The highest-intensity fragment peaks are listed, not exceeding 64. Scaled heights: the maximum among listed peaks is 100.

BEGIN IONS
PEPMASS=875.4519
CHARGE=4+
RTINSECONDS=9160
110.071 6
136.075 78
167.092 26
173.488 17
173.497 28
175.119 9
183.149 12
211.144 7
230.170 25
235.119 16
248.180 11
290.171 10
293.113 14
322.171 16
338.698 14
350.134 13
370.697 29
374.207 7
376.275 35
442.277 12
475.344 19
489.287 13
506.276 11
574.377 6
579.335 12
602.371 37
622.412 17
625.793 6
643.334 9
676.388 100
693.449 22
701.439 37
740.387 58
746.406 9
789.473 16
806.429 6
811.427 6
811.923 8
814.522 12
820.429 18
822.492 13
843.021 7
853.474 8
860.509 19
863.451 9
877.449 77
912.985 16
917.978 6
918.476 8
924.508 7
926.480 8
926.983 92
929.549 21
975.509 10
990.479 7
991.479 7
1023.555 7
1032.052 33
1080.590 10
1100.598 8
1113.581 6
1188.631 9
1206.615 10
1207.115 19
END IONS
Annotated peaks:
ion	m/z
immonium H	110.07
immonium Y	136.08
y1	175.12
int. PI-CO	183.15
int. PI	211.14
cleaved tag	230.17
int. PH	235.12
y5-CH4SO(2+)	290.17
int. YE	293.11
y5(2+)	322.17
y6-CH4SO(2+)	338.70
int. YEG	350.13
y6(2+)	370.70
int. PIY	374.21
y4-CH4SO	442.28
b3	489.29
y4	506.28
a4	574.38
y5-CH4SO	579.34
b4	602.37
y5	643.33
y6-CH4SO	676.39
b5	701.44
y6	740.39
y7-CH4SO	789.47
b14-H2O(2+)	811.43
b14-H2O(2+) M+1	811.92
b6	814.52
b14(2+)	820.43
y7	853.47
y8-CH4SO	860.51
b15(2+)	877.45
b16-H2O(2+)	917.98
b16-NH3(2+)	918.48
y8	924.51
b16(2+)	926.98
b7	929.55
b17(2+)	975.51
b18(2+)	1032.05
y10-CH4SO	1080.59
b19(2+)	1113.58
b10	1188.63
b21(2+)	1206.62
b21(2+) M+1	1207.12
Putative peptide: [TMT6plex]-TTGIVLDSGDGVTH[Carbamidomethyl]NVPIYEGYALPHAIM[Oxidation]R [leaning]

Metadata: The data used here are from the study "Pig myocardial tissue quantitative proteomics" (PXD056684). The sample was sourced from Sus scrofa domesticus. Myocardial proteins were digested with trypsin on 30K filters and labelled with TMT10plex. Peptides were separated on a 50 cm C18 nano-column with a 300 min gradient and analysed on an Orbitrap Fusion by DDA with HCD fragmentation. Sample details: strain: Large White; material: myocardial tissue. The peptides result from digestion with trypsin. The measurements used Orbitrap Fusion as the mass spectrometer and HCD for fragmentation.